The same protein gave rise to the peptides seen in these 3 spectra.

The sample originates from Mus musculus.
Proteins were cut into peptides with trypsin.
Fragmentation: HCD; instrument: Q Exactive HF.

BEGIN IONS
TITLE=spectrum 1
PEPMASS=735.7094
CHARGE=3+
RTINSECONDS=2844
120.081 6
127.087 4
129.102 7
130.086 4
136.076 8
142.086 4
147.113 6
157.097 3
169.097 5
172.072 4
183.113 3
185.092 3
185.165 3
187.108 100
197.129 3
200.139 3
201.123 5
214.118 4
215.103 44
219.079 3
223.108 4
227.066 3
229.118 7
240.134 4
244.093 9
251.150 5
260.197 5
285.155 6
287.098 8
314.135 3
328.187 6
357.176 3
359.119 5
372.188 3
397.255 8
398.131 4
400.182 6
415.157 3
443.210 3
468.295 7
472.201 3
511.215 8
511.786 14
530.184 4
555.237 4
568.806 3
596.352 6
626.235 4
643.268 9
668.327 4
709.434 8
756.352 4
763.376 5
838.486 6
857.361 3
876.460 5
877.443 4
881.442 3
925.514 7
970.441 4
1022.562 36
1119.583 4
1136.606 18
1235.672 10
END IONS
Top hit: DVLDQDGNIVNPSEIQAHLK (confidence 0.99)
Peak labels: y1-H2O+ (129.102); y1-NH3+ (130.086); y1+ (147.113); int(PS-CO) (157.097); int(GN) (172.072); int(PS) (185.092); a2+ (187.108); int(LD-CO) (201.123); int(VN) (214.118); b2+ (215.103); int(LD) (229.118); int(DQ) (244.093); int(HL) (251.150); y2+ (260.197); int(GNI) (285.155); int(DGN) (287.098); int(PSE) (314.135); b3+ (328.187); int(LDQ) (357.176); int(DQD) (359.119); y3+ (397.255); int(DGNI) (400.182); int(QDGN) (415.157); b4+ (443.210); y4+ (468.295); int(LDQD) (472.201); y9++ (511.786); y10++ (568.806); y5+ (596.352); y6+ (709.434); y7+ (838.486); b8+ (857.361); y8+ (925.514); b9+ (970.441); y9+ (1022.562); y10-NH3+ (1119.583); y10+ (1136.606); y11+ (1235.672)

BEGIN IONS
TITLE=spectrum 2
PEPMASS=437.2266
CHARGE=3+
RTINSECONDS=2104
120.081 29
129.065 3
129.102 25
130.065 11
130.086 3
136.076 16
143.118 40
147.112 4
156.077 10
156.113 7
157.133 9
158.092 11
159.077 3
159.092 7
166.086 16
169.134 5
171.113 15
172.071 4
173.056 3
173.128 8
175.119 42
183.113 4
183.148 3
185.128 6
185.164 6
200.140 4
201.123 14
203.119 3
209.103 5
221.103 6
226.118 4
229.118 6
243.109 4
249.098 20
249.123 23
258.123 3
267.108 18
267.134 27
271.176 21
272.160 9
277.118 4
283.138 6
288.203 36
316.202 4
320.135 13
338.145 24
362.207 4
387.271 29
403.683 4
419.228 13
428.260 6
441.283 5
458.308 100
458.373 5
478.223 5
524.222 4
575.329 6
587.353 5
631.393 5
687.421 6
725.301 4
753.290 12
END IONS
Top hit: EHAWGDGVAVLR (confidence 0.99)
Peak labels: int(VA-CO) (143.118); y1-NH3+ (158.092); immonium W (159.092); int(VA) (171.113); int(GD) (173.056); y1+ (175.119); int(HA) (209.103); b2-H2O+ (249.098); int(AW) (258.123); b2+ (267.108); y2-NH3+ (271.176); y2+ (288.203); b3-H2O+ (320.135); b3+ (338.145); y3+ (387.271); y4-NH3+ (441.283); y4+ (458.308); b4+ (524.222); a7+ (725.301); b7+ (753.290)

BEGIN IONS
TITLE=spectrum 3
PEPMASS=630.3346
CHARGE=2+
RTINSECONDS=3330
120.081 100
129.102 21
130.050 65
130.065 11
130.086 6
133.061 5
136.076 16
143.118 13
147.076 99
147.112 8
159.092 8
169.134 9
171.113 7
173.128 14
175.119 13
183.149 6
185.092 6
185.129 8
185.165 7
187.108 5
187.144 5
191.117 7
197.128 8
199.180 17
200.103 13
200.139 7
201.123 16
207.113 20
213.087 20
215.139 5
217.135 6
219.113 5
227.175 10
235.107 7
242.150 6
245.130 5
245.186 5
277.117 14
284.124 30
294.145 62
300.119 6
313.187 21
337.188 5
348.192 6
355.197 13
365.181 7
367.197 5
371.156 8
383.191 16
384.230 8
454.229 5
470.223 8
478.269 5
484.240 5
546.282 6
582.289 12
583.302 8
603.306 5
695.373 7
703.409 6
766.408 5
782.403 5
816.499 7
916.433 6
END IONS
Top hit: LSPDAVAQLAFQ (confidence 0.99)
Peak labels: immonium F (120.081); y1-NH3+ (130.050); int(AV-CO) (143.118); y1+ (147.076); int(AV) (171.113); a2+ (173.128); int(SP) (185.092); int(LA) (185.129); int(AF-CO) (191.117); int(AQ) (200.103); b2+ (201.123); int(PD) (213.087); int(AF) (219.113); int(QL) (242.150); y2-NH3+ (277.117); int(PDA) (284.124); y2+ (294.145); int(SPD) (300.119); int(AQL) (313.187); y3+ (365.181); int(SPDA) (371.156); int(PDAV) (383.191); int(PDAVA) (454.229); y4+ (478.269); b5+ (484.240); int(PDAVAQ) (582.289); b6+ (583.302); b8+ (782.403)

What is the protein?
Carnitine O-palmitoyltransferase 2, mitochondrial (Cpt2, P52825).

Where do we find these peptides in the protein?
DVLDQDGNIVNPSEIQAHLK (255-274), EHAWGDGVAVLR (371-382), LSPDAVAQLAFQ (461-472).

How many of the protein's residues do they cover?
7% of the sequence (44 out of 658 residues).